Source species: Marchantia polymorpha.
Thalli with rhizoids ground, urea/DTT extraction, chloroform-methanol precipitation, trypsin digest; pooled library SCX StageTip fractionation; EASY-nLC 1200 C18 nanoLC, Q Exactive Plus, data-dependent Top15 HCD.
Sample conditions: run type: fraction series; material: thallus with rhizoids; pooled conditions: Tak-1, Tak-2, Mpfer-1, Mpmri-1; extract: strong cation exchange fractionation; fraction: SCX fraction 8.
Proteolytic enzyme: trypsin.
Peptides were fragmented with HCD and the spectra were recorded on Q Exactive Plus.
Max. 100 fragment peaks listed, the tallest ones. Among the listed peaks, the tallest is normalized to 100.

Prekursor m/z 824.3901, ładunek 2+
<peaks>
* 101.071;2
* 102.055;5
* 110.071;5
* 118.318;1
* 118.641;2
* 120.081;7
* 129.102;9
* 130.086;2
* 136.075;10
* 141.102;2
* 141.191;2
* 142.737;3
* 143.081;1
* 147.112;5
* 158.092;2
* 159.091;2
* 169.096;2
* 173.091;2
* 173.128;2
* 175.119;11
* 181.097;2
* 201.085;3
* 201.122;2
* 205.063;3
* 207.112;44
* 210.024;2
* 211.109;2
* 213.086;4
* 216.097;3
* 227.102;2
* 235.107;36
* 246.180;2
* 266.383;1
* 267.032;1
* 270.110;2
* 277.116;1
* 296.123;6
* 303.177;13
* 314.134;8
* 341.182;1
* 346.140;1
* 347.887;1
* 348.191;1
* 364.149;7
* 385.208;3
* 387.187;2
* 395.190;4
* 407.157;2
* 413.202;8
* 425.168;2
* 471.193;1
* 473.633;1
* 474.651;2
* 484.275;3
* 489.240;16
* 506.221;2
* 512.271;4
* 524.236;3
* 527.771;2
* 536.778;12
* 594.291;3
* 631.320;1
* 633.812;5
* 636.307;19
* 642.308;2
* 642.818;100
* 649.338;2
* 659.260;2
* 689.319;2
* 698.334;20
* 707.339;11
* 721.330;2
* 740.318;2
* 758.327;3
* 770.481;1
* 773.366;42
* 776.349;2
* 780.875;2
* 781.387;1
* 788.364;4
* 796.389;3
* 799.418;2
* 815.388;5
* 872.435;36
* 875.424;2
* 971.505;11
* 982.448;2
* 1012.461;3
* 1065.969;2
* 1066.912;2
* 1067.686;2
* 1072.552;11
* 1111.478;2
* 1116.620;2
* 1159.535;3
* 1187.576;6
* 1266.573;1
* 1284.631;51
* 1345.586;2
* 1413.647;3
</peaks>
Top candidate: SFEPDTVVHFGEQR (99%)
Modified residues: none
Calculated monoisotopic mass: 1646.7689 Da
Cleavages seen: 12 of 13
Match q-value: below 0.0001
From protein: NAD-dependent epimerase/dehydratase domain-containing protein (AXG93_1757s1090, A0A176WNV3)
Species: Marchantia polymorpha
Interpreted peaks: 101.071 immonium Q, 102.055 immonium E, 110.071 immonium H, 120.081 immonium F, 158.092 y1-NH3, 173.128 internal TV-CO, 175.119 y1, 201.122 internal TV, 207.112 a2, 213.086 internal PD, 227.102 internal EP, 235.107 b2, 277.116 internal FE, 296.123 internal PDT-H2O, 303.177 y2, 314.134 internal PDT, 346.140 b3-H2O, 364.149 b3, 413.202 internal PDTV, 489.240 y4, 512.271 internal PDTVV, 527.771 y9-H2O++, 536.778 y9++, 594.291 y10++, 633.812 y11-H2O++, 636.307 y5, 642.818 y11++, 659.260 b6-H2O, 698.334 y12-H2O++, 707.339 y12++, 758.327 b7-H2O, 773.366 y6, 776.349 b7, 780.875 y13++, 815.388 precursor-H2O++, 872.435 y7, 971.505 y8, 1012.461 b9, 1072.552 y9, 1159.535 b10, 1187.576 y10, 1284.631 y11